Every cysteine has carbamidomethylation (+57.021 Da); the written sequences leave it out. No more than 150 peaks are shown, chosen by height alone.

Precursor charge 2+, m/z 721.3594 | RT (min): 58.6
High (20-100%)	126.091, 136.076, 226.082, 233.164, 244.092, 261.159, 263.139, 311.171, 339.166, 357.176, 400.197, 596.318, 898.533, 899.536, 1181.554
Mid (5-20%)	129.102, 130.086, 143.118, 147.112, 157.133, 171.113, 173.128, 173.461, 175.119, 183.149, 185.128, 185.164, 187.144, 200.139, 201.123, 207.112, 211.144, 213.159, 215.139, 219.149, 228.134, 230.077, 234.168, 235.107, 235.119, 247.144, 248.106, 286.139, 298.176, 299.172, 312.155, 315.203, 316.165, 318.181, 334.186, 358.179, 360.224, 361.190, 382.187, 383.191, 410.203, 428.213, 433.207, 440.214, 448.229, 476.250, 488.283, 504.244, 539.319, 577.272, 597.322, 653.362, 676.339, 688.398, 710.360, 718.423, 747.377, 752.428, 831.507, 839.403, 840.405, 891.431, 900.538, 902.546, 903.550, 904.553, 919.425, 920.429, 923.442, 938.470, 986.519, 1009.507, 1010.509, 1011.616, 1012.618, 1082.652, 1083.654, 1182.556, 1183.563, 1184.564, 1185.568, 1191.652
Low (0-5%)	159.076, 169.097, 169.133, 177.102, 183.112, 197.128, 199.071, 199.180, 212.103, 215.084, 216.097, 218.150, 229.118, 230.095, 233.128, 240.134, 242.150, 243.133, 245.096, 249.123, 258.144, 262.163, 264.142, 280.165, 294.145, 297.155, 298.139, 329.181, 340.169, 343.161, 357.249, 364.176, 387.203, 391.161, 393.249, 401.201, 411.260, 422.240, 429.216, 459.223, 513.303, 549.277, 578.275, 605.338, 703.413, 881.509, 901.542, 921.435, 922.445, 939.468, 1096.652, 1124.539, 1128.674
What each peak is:
- y2 +PF, 263.139
- y3 +H, 400.197
- y5 +PV, 596.318
- y6 +N, 710.360
- y7 +E, 839.403
- y8 +V, 938.470
- y9 +A, 1009.507
- y10 +D, 1124.539
- y11 +G, 1181.554
- b2 +FL, 261.159
- b3 +G, 318.181
- b4 +D, 433.207
- b5 +A, 504.244
- y3-H2O, 382.187
- a2, 233.164
- a5, 476.250
- int GDA, 244.092
- int LGD, 286.139
- int NPV, 311.171
- int PVH, 334.186
- int VEN, 343.161
- int LGDA, 357.176
- int VENP, 440.214
- int NPVH, 448.229
- a2 iso1, 234.168
- int GDA iso1, 245.096
- b2 iso1, 262.163
- y2 iso1, 264.142
- int LGDA iso1, 358.179
- y3-H2O iso1, 383.191
- y3 iso1, 401.201
- y5 iso1, 597.322
- y7 iso1, 840.405
- y8 iso1, 939.468
- y9 iso1, 1010.509
- y11 iso1, 1182.556
- y11 iso2, 1183.563
- y11 iso3, 1184.564
Peptide matches: {"FLGDAVENPVHPF": "99%"}
Mods: none | Calculated monoisotopic mass: 1440.7038 Da | Share of listed intensity explained: 37% | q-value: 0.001 | Specificity: one end was not made by the enzyme | Order not shown by the fragments: F1-L2, P9-V10, P12-F13

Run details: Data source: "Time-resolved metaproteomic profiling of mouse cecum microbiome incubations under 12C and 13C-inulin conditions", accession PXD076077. Cecal microbial cells incubated anaerobically at 37 °C in 10-fold diluted Gifu medium with 4 g/l inulin or U-13C-inulin; proteins trypsin-digested; label-free DDA LC-MS/MS on Orbitrap Fusion. Digestion of the proteins employed trypsin. Acquired on Orbitrap Fusion with HCD.